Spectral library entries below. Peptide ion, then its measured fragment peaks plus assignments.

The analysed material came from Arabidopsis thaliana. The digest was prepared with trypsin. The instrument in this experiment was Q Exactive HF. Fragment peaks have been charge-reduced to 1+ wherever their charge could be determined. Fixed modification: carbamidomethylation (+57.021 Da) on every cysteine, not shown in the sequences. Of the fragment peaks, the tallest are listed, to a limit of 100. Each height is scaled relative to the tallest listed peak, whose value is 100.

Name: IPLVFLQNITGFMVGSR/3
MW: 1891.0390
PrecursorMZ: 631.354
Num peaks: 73
159.077 1 int. TG
175.119 4 y1
177.101 2 int. GF-28
183.113 1
183.149 6 a2
200.139 4 int. NI-28
203.120 1
205.098 1 int. GF
211.144 10 b2
215.139 1 int. IT
226.082 3
228.134 1 int. NI
242.150 2 int. LQ
243.108 3 int. QN
251.122 2
261.160 2 int. FL
262.149 2 y2
294.145 2
302.146 2 y3-17
306.145 4 int. TGF
310.212 8 int. PLV
311.171 2
319.172 16 y3
324.228 4 b3
336.139 2 int. GFM
339.167 2
356.193 2 int. LQN
360.229 2 int. LVF
389.216 2 int. FLQ
395.302 3 a4
401.214 3 y4-17
418.240 22 y4
423.297 8 b4
429.289 1
437.185 1 int. TGFM
457.283 8 int. PLVF
497.310 1
503.260 1 int. FLQN
505.289 1
532.262 1
542.369 4 a5
549.281 26 y5
570.365 27 b5
570.847 2
616.345 3
655.458 3 a6
683.449 18 b6
696.350 14 y6
698.430 4
699.417 2
700.480 5
717.393 1
753.370 63 y7
795.437 3
810.394 2
811.507 27 b7
813.482 2
816.465 1
836.414 1 y8-18
837.393 1 y8-17
854.418 100 y8
880.536 3
897.559 3 a8
908.531 3 b8-17
925.550 43 b8
967.502 5 y9
1026.596 4
1038.636 5 b9
1081.544 5 y10
1121.669 4 b10-18
1178.683 1
1178.696 2 b11-18
1196.700 2 b11
Chance of being right: 99%

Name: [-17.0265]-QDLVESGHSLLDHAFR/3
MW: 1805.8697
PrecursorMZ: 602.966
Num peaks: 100
129.102 7
130.086 3
136.076 17
147.113 6
157.133 9
159.092 5
172.072 4
173.128 5 int. SL-28
175.119 18 y1
185.129 5
185.165 10 int. LV-28
187.144 18
195.088 3 int. GH
197.127 4
199.180 5
200.139 11
201.123 14 int. SL
204.134 3
213.159 4 int. LV
215.139 8
216.098 4
217.098 9
228.134 4
229.118 9 int. DL
234.123 4
245.093 6
249.161 5
262.120 14
273.118 6
282.119 6 int. SGH
288.229 7
298.214 3
312.155 9 a3
322.186 5 y2
340.150 21 b3
346.177 3
371.130 6
393.223 14 y3
402.245 4
411.165 4 int. ESGH
411.226 22 a4
413.277 4
439.218 14 b4
464.228 3
482.238 4
498.192 4
514.396 4
530.284 37 y4
539.279 5 y9-18^2+
546.925 4
553.271 4
556.293 5
580.408 5
584.363 3
593.328 4
597.288 4 parent-17^3+
645.309 18 y5
658.368 5
710.350 4
710.520 7
725.366 5 y13-18^2+
758.395 24 y6
771.441 4
787.410 8
821.392 5
825.548 7
839.397 5
871.479 13 y7
915.466 7
940.581 15
958.511 34 y8
989.534 8
1013.573 10
1028.547 4
1054.615 5
1055.604 36
1095.570 21 y9
1098.549 4
1117.563 3
1152.590 22 y10
1168.699 9
1204.677 92
1221.606 14 y11-18
1239.621 75 y11
1251.724 6
1268.756 7
1332.644 17
1350.652 92 y12-18
1365.747 3
1368.664 98 y12
1368.678 5
1422.788 11
1431.731 5
1439.807 9
1467.736 57 y13
1625.758 4
1655.776 10
1667.856 6
1683.847 7
1699.811 100
Chance of being right: 99%

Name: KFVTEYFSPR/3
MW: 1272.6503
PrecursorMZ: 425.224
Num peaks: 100
88.040 2
91.054 3
98.061 2
102.055 13 E immonium
104.053 15
110.072 11
116.071 8
120.081 72 F immonium
129.102 26
130.086 4
131.118 4
133.042 3
135.039 3
136.076 80 Y immonium
143.082 2
143.118 6
147.113 14
156.077 2
157.097 3
161.093 11
171.113 8
171.149 3
173.128 3
175.119 24 y1
180.105 3 y3^2+
183.113 4
185.129 2
185.165 2
187.108 43
187.144 7
189.087 9
190.052 2
197.129 2
199.181 3
201.124 16
215.102 3
215.140 3
217.082 15
217.134 7
222.832 3
225.122 2
229.118 4
231.097 2
235.108 2
235.144 8
237.134 3
242.149 4
245.128 7 y4-17^2+
246.155 6
255.145 9 y2-17
266.160 7
272.171 16 y2
284.172 14
294.181 9
317.680 3
318.130 4
329.193 3
346.650 2
357.228 3 b3-18
359.201 44 y3
359.725 6
375.237 6 b3
383.240 6
415.182 3
415.693 12
416.194 19
416.261 10
443.737 6
458.276 8 b4-18
472.254 3
472.325 13
476.282 3 b4
478.771 2
482.305 11
487.192 2
488.261 7 y4-18
506.272 52 y4
514.250 2
563.328 12
587.349 11
588.753 7
605.328 17 b5
607.379 9
613.346 14
632.356 6
633.359 11
634.354 40
669.332 16 y5
678.359 2
679.355 3
718.428 3
735.375 34
744.332 33
760.416 3
768.391 9 b6
786.352 42
804.365 100
810.445 6
857.471 46
1272.587 61
Chance of being right: 99%

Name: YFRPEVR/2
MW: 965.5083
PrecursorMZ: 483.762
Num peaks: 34
70.066 2 P immonium
72.081 3 V immonium
86.097 2
110.072 2
120.081 2 F immonium
129.102 2
136.076 12 Y immonium
158.093 2 y1-17
175.119 6 y1
183.113 3
186.088 1
201.123 3
223.155 4
251.150 2
274.187 13 y2
283.144 4 a2
467.240 2 b3
500.283 5 y4
578.795 1
639.357 2 y5-17
665.343 2 a5
693.335 9 b5
717.427 3
786.429 2 y6-17
792.402 1 b6
819.448 1
883.446 2
906.476 2
949.490 3
966.516 100 parent
970.480 1
993.518 2
1057.509 4
1220.573 2
Chance of being right: 90%